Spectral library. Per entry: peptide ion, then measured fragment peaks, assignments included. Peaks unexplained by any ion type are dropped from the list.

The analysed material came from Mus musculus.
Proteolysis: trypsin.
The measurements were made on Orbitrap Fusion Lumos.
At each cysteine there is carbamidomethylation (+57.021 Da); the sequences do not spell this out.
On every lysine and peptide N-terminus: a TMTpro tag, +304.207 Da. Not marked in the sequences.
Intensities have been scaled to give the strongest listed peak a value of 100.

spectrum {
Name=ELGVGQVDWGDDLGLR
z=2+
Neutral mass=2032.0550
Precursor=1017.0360
mass|rel. int.|label
1599.811|14|y15
931.462|97|y8
760.454|12|b5
703.430|11|b4
604.359|16|b3
573.334|52|y5
556.306|10|y5-NH3
547.340|14|b2
458.308|100|y4
434.256|48|b1
406.261|14|a1
305.214|48|tag ion
175.118|50|y1
159.091|15|W immonium
158.092|15|y1-NH3
}
Confidence: near certain